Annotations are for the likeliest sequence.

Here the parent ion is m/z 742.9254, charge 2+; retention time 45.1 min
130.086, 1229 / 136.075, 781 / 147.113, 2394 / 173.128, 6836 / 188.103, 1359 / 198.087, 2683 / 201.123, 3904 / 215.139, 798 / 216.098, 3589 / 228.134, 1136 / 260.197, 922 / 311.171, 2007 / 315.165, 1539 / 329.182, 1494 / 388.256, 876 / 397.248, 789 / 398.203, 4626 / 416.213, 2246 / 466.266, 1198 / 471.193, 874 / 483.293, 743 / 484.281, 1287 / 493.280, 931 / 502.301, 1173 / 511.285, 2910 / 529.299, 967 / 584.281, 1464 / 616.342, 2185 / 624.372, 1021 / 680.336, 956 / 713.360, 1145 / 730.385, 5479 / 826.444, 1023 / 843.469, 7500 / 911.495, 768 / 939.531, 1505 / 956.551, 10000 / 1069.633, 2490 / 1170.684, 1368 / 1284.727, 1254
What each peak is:
m/z 147.113: y1 +K
m/z 260.197: y2 +I
m/z 388.256: y3 +Q
m/z 502.301: y4 +N
m/z 616.342: y5 +N
m/z 730.385: y6 +N
m/z 843.469: y7 +L
m/z 956.551: y8 +L
m/z 1069.633: y9 +L
m/z 1170.684: y10 +T
m/z 1284.727: y11 +N
m/z 201.123: b2 +SL
m/z 315.165: b3 +N
m/z 416.213: b4 +T
m/z 529.299: b5 +L
m/z 130.086: y1-17
m/z 713.360: y6-17
m/z 826.444: y7-17
m/z 939.531: y8-17
m/z 398.203: b4-18
m/z 511.285: b5-18
m/z 624.372: b6-18
m/z 173.128: a2
m/z 188.103: internal NT-28
m/z 198.087: internal NT-18
m/z 215.139: internal TL
m/z 216.098: internal NT
m/z 228.134: internal LN
m/z 311.171: internal LNT-18
m/z 329.182: internal LNT
m/z 471.193: internal NNNQ
Possible peptides:
1. SLNTLLLNNNQIK (firm)
Modifications: none; Theoretical neutral mass: 1483.8358 Da; Precursor mass error: +0.3 ppm; Cleavages seen: 11 of 12; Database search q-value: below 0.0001; Protein: Peroxidasin homolog (Pxdn, Q3UQ28); Residues: 84-96; Observed mass: 1483.836 Da

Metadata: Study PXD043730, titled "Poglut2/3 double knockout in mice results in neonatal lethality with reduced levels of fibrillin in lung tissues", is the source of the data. This one is from Mus musculus. Protein cleavage by trypsin. MS instrument: Q Exactive | fragmentation: HCD.